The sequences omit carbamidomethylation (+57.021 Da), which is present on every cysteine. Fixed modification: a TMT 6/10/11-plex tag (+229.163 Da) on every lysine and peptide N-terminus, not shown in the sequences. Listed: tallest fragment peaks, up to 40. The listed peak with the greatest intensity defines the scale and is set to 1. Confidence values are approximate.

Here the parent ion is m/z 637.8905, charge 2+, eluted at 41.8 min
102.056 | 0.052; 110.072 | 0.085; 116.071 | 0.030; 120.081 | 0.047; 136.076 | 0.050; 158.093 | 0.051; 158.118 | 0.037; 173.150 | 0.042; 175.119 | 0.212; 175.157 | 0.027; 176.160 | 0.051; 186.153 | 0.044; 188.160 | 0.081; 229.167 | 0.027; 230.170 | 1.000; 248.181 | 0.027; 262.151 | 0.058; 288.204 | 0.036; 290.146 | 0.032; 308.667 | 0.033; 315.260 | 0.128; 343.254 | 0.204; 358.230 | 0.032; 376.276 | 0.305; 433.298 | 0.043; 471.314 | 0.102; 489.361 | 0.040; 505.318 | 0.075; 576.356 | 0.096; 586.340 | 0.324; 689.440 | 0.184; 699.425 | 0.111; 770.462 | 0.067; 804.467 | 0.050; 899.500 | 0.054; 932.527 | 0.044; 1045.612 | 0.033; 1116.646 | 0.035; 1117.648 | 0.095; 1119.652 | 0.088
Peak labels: 376.276 (y1 +K), 505.318 (y2 +E), 576.356 (y3 +A), 689.440 (y4 +L), 932.527 (y6 +DQ), 343.254 (b1 +L), 586.340 (b3 +DQ), 699.425 (b4 +L), 770.462 (b5 +A), 899.500 (b6 +E), 315.260 (a1), 102.056 (imm(E)), 230.170 (tag ion)
Peptide matches:
1. LDQLAEK (confidence 50%)
2. LQDLAEK (confidence 50%)
The peaks leave doubt about the order of one residue pair.
Measured neutral mass: 1273.766 Da

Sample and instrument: Material from Mus musculus was analysed. The sample: strain: C57BL/6 background; material: tibialis anterior muscle; health: mixed: healthy and Duchenne muscular dystrophy models; time: 16 weeks of age; multiplexed genotypes: wild type, mdx, mdx52 (3 mice each); fraction: IEF fraction 45. Protease: trypsin. Fragment spectra were generated by HCD and measured on Q Exactive.